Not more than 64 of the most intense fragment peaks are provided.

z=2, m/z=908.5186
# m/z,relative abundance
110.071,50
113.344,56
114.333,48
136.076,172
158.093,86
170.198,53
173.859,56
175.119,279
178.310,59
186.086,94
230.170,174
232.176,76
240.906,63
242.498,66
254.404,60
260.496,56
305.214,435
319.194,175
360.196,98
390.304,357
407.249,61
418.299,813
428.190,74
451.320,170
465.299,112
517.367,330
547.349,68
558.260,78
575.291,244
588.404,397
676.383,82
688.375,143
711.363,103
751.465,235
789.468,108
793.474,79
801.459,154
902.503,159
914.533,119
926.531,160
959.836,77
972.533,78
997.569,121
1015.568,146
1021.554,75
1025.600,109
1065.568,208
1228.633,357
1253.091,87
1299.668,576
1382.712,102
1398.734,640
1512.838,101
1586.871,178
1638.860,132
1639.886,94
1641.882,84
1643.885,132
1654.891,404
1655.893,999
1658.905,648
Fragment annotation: 175.119 -> y1, 360.196 -> y3, 575.291 -> y6, 688.375 -> y7, 801.459 -> y8, 902.503 -> y9, 1065.568 -> y10, 1228.633 -> y11, 1299.668 -> y12, 1398.734 -> y13, 418.299 -> b1, 517.367 -> b2, 588.404 -> b3, 751.465 -> b4, 914.533 -> b5, 1015.568 -> b6, 158.093 -> y1-17, 558.260 -> y6-17, 997.569 -> b6-18, 390.304 -> a1, 186.086 -> GQ internal, 136.076 -> imm. Y, 305.214 -> intact tag
Interpretation: (+304.21)-LVAYYTLIGASGQR - firm, 99%
Mods: a TMTpro tag on the N-terminus
Formula: C77[13C]7H135N19[15N]2O23
Calculated monoisotopic mass: 1815.0215 Da
Precursor mass error: +0.6 ppm
Cleavages seen: 10 of 13
Protein: Complement C3 (C3, P01027)
Residues: 531-544
Neutral mass: 1815.023 Da

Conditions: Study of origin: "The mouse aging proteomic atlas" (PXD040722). The sample originates from Mus musculus. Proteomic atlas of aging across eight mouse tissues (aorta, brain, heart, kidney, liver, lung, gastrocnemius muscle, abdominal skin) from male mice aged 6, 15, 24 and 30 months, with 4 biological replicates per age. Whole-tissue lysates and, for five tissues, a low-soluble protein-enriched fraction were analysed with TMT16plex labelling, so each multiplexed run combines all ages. Sample conditions: strain: C57BL/6J; genotype: wild type; mixed in run: ages 6, 15, 24 and 30 months. Enzymatic digestion was performed using trypsin. The mass spectrometer was Orbitrap Fusion Lumos.